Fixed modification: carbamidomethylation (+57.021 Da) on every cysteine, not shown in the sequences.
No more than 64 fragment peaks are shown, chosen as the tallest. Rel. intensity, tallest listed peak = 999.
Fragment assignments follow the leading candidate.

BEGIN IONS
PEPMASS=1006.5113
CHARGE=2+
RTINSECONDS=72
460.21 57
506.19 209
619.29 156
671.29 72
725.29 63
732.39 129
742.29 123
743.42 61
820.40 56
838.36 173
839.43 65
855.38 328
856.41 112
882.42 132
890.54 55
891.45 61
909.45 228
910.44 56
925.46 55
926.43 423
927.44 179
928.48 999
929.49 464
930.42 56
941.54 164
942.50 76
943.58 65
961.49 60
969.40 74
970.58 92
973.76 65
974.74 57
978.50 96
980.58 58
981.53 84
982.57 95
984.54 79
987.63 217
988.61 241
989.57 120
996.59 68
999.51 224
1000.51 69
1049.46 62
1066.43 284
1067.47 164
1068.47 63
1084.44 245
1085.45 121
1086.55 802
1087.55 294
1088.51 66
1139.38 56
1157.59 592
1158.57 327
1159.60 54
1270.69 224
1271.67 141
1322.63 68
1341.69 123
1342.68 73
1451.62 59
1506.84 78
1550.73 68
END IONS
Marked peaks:
506.19 y4
619.29 y5 +I
732.39 y6 +I
928.48 y8 +PV
999.51 y9 +A
1086.55 y10 +S
1157.59 y11 +A
1270.69 y12 +L
1341.69 y13 +A
671.29 b6
742.29 b7 +A
855.38 b8 +L
926.43 b9 +A
1084.44 b11 +SA
1506.84 b15
981.53 y9-18
982.57 y9-17
725.29 b7-17
838.36 b8-17
909.45 b9-17
1066.43 b11-18
743.42 b7 13C
839.43 b8-17 13C
856.41 b8 13C
927.44 b9 13C
929.49 y8 13C
1000.51 y9 13C
1085.45 b11 13C
1087.55 y10 13C
1158.57 y11 13C
1271.67 y12 13C
1342.68 y13 13C
Possible peptides:
1. ANIDEQALASAPVIISEDR (prob. 99%)
Modified residues: none; Elemental formula: C85H142N24O32; Theoretical neutral mass: 2011.0222 Da; Share of listed intensity explained: 74%; Cleavages seen: 9 of 18; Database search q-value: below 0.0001; Observed mass: 2011.008 Da

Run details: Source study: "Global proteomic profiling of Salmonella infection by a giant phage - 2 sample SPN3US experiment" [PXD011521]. Cells pelleted and boiled in SDS buffer; SDS-PAGE with six gel slices per lane; TCEP reduction, iodoacetamide alkylation, trypsin digestion; label-free HPLC-ESI-MS/MS on an LTQ Orbitrap Velos Pro. Digestion: trypsin. For these measurements the instrument was LTQ Orbitrap Velos. Fragment tolerance: 0.5 m/z.